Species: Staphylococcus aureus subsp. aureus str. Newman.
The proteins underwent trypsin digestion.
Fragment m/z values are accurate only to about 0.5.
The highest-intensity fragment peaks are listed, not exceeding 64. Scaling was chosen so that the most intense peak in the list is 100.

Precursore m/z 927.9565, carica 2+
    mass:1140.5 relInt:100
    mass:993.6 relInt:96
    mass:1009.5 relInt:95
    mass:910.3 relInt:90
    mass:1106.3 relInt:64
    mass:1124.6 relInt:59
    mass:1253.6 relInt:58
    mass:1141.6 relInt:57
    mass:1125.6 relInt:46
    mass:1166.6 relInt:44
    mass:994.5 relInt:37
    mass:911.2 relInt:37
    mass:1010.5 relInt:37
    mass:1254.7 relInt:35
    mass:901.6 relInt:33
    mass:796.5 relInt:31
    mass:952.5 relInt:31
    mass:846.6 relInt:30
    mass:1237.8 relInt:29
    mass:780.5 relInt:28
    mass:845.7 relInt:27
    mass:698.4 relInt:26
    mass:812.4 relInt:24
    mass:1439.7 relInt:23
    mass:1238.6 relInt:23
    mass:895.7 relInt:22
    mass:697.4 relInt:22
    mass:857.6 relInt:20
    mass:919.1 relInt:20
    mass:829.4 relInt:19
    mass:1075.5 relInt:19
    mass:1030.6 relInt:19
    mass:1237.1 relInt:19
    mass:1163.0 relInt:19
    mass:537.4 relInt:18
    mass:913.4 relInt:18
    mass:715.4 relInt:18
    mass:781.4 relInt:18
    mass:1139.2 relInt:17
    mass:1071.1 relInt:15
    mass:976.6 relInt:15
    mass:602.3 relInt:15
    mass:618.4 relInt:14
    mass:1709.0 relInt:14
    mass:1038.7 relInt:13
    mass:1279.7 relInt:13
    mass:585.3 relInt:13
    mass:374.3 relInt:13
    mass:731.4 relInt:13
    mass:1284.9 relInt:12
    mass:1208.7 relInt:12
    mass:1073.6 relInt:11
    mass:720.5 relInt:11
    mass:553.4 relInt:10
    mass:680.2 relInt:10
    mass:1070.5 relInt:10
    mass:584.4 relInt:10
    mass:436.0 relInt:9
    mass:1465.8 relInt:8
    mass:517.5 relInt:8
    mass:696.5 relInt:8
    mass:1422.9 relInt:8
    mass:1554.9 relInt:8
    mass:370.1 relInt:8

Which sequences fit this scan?
1. LTSNWLM[+15.9949]GGVNEYLNK (prob. 99%)

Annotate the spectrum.
1140.5 y10
993.6 y9
1253.6 y11
1141.6 y10 isotope
994.5 y9 isotope
1254.7 y11 isotope
780.5 y6
698.4 b6-NH3
1439.7 y12
697.4 b6-H2O
919.1 parent-H2O 2+
1075.5 b10
537.4 y4
715.4 b6
781.4 y6 isotope
976.6 b9 or y9-NH3
602.3 b5
618.4 y11-H2O 2+
1709.0 b15
585.3 b5-NH3
374.3 y3
720.5 y12 2+
584.4 b5-H2O
1422.9 y12-NH3

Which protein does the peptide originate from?
Aspartyl/glutamyl-tRNA(Asn/Gln) amidotransferase subunit B (gatB, A6QIC7), residues 339 to 354.

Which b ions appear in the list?
b5, b6, b10 and b15.